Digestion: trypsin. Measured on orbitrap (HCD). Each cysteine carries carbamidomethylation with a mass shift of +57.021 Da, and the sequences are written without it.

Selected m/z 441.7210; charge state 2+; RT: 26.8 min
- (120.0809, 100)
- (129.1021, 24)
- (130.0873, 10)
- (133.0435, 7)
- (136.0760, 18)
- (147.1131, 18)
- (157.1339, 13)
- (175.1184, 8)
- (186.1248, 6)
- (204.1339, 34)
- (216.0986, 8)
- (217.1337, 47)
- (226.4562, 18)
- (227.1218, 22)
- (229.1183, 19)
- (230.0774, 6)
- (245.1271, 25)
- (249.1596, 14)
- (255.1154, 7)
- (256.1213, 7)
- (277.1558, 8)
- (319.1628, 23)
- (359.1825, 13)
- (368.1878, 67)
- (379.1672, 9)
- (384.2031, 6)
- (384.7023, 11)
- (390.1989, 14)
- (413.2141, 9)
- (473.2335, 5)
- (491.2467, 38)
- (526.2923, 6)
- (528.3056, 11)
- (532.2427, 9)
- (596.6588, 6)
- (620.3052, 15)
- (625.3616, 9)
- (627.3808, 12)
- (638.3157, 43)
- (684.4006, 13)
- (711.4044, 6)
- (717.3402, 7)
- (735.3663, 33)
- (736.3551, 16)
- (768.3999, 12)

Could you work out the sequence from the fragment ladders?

In neutral form, the 2+ precursor at m/z 441.7210 has a mass of 881.427 Da.

Stepping through the y ions from the C-terminus, beginning from water plus a proton (19.018):
y1 147.1131: +128.0953 = K
y2 204.1339: +57.0208 = G
y3 319.1628: +115.0289 = perhaps D
y4 390.1989: +71.0361 = A
y5 491.2467: +101.0478 = T
y6 638.3157: +147.0690 = F
y7 735.3663: +97.0506 = P
Beyond the last y ion, up to the whole peptide (MH+): 147.07 = F

Putting the steps together: FPFTA<gap 115.0289>GK. This is not a full sequence.

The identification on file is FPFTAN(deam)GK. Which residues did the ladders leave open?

N(deam) weighs 115.027, for the gap of 115.0289.
The peptide's calculated mass is 881.428 Da.

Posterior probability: 0.99
Peak identities: 120.0809 (immonium F) | 129.1021 (y1-H2O) | 130.0873 (y1-NH3) | 147.1131 (y1) | 186.1248 (y2-H2O) | 204.1339 (y2) | 217.1337 (a2) | 245.1271 (b2) | 319.1628 (y3) | 359.1825 (y7-H2O²⁺) | 368.1878 (y7²⁺) | 390.1989 (y4) | 473.2335 (y5-H2O) | 491.2467 (y5) | 532.2427 (int PFTAN(deam)) | 620.3052 (y6-H2O) | 638.3157 (y6) | 735.3663 (y7)